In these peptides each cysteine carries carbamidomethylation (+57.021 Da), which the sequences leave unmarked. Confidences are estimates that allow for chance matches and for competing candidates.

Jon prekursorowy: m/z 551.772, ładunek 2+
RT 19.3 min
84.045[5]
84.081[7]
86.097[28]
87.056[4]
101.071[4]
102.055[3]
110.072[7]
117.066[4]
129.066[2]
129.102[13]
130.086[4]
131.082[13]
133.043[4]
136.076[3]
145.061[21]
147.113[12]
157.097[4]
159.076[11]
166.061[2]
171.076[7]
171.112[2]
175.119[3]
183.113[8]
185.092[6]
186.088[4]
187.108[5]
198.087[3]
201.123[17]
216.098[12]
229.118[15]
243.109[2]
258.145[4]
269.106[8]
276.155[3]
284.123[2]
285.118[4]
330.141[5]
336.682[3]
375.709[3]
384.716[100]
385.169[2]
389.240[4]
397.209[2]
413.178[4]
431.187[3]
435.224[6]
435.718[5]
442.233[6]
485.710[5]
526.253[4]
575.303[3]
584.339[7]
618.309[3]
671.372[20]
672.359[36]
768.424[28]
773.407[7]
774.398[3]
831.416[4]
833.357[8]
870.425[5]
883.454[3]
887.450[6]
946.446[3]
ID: SGANTPGEIEK [confident, 99%]
Mods: none
Calculated monoisotopic mass: 1101.5302 Da
Backbone bonds with an ion: 8 of 10
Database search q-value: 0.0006
Organism: Giardia intestinalis
Measured neutral mass: 1101.529 Da
Termini: one end was not made by the enzyme
Fragment annotation: 147.113 is y1, 276.155 is y2, 389.240 is y3, 575.303 is y5, 672.359 is y6, 336.682 is y6^2, 773.407 is y7, 887.450 is y8, 145.061 is b2, 216.098 is b3, 330.141 is b4, 431.187 is b5, 129.102 is y1-H2O, 130.086 is y1-NH3, 258.145 is y2-H2O, 870.425 is y8-NH3, 435.224 is y8-H2O^2, 435.718 is y8-NH3^2, 198.087 is b3-H2O, 413.178 is b5-H2O, 117.066 is a2, 243.109 is int. GAN, 284.123 is int. PGE, 385.169 is int. TPGE, 397.209 is int. PGEI, 526.253 is int. PGEIE, 84.045 is immonium E-H2O, 84.081 is immonium K-NH3, 86.097 is immonium L/I, 87.056 is immonium N, 102.055 is immonium E

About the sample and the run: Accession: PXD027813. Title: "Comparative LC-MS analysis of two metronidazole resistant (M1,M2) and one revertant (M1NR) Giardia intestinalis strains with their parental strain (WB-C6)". The sample was obtained from Giardia lamblia ATCC 50803. Sample details: material: trophozoite cells; medium: TYI-S-33; strain: WB-C6; genotype: parental, metronidazole sensitive. Proteins were proteolysed with trypsin. Precursors were fragmented using HCD; instrument: Q Exactive Plus.